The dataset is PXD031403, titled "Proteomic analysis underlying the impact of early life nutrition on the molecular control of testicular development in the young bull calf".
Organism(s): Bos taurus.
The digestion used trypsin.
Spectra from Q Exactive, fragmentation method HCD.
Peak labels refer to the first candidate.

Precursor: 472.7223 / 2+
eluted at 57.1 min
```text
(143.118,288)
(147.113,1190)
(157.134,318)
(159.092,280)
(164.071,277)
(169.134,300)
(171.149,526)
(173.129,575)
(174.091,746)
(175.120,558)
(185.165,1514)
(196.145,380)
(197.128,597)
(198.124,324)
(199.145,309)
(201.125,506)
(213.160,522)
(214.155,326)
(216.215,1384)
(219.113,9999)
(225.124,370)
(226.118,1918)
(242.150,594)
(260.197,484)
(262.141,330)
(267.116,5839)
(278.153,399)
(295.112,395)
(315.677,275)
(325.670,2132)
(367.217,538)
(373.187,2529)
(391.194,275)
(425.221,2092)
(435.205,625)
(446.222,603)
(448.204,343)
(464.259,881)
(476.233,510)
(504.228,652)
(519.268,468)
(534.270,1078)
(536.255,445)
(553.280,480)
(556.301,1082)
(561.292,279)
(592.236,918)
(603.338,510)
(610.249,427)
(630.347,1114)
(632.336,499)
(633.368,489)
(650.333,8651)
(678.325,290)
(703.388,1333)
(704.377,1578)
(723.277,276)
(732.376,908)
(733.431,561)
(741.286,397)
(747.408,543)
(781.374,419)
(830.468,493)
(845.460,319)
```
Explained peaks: 147.11 y1; 267.12 a2; 278.15 y2; 295.11 b2; 325.67 y5++; 373.19 PQF internal; 391.19 y6++; 425.22 y3; 504.23 MPQF internal; 536.26 y4-NH3; 553.28 y4; 650.33 y5; 781.37 y6
Rank 1: YMPQFMK
Confidence in the match: very strong
Mass error: +0.5 ppm
Explained intensity: 38%
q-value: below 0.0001
Organism: Bos taurus
Observed mass: 943.430 Da
Stretches of unproven order: none